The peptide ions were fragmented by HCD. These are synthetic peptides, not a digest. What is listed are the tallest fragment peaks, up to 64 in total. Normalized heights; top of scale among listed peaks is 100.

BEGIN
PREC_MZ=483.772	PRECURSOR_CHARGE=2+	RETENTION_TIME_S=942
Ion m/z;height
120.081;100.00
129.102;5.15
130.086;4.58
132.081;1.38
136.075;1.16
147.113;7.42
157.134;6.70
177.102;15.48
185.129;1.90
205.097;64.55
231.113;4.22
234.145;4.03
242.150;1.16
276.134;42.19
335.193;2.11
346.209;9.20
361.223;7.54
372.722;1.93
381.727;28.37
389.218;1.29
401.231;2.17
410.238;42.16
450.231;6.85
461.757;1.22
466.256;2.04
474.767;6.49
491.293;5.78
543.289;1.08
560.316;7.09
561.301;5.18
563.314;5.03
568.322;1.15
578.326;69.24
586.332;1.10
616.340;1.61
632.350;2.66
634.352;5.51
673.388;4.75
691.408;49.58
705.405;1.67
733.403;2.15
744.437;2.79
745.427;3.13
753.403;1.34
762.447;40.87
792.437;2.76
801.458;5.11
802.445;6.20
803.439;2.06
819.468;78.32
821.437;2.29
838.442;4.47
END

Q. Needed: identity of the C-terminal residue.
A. Residue: lysine (K).

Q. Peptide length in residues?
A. Number of residues: 9.

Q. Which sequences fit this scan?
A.
  FGAISRTSK (confident)

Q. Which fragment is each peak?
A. {"y1": 147.113, "y2": 234.145, "y3": 335.193, "y4": 491.293, "y5": 578.326, "y6": 691.408, "y6 2+": 346.209, "y7": 762.447, "y7 2+": 381.727, "y8": 819.468, "y8 2+": 410.238, "b2": 205.097, "b3": 276.134, "b4": 389.218, "b6": 632.350, "b7": 733.403, "y1-H2O": 129.102, "y1-NH3": 130.086, "y5-H2O": 560.316, "y5-NH3": 561.301, "y7-H2O": 744.437, "y7-NH3": 745.427, "y7-H2O 2+": 372.722, "y8-H2O": 801.458, "y8-NH3": 802.445, "y8-H2O 2+": 401.231, "a2": 177.102, "a4": 361.223, "a7": 705.405, "p-H2O 2+": 474.767, "internal-AI-CO": 157.134, "internal-AI": 185.129, "internal-GAI": 242.150, "imm. F": 120.081}

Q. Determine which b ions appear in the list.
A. b2, b3, b4, b6 and b7.

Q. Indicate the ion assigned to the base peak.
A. mz=120.081; ion=imm. F; description=the immonium ion of phenylalanine

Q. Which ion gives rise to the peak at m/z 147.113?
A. The peak at m/z 147.113 comes from y1, that is, the last residue (K), charge 1+.

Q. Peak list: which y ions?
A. y1, y2, y3, y4, y5, y6, y7 and y8.